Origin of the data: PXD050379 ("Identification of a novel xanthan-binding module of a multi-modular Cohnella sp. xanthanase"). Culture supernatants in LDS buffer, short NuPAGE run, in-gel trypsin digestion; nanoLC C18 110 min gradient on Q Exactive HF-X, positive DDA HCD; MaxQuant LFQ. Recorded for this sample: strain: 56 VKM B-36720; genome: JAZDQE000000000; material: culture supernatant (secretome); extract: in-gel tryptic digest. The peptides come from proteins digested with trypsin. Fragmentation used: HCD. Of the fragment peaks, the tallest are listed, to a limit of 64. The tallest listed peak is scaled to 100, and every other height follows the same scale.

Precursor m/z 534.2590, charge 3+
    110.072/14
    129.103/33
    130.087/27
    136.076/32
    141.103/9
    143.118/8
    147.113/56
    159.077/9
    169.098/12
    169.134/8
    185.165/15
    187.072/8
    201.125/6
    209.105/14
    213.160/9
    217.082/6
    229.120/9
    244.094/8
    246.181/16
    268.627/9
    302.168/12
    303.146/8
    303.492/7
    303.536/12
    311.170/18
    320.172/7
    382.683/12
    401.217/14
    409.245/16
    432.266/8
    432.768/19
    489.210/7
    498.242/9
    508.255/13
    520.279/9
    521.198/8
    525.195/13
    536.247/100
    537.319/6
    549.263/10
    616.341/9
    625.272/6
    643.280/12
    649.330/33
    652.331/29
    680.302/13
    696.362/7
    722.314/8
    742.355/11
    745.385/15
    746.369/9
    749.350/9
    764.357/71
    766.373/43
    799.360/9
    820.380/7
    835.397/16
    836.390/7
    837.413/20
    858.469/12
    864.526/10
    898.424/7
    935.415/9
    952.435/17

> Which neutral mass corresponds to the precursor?
By the relation M = (m/z − 1.00728) × 3, M is 1599.755 Da.

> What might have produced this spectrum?
1. YRSEIDANDQYVK - 0.99

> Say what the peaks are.
129.103: y1-H2O
130.087: y1-NH3
136.076: Imm-Y
147.113: y1
159.077: DA-CO internal
187.072: DA internal
201.125: ID-CO internal
217.082: SE internal
229.120: ID internal
244.094: DQ internal
246.181: y2
268.627: b4(2+)
303.146: b2-NH3
320.172: b2
382.683: b6(2+)
409.245: y3
508.255: a4
520.279: y4-NH3
521.198: NDQY internal
536.247: b4
649.330: b5
652.331: y5
749.350: y6-NH3
764.357: b6
766.373: y6
820.380: y7-NH3
835.397: b7
837.413: y7
935.415: y8-NH3
952.435: y8

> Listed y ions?
y1, y2, y3, y5, y6, y7 and y8.

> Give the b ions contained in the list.
b2, b4, b5, b6 and b7.

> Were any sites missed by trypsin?
1, C-terminal to R2.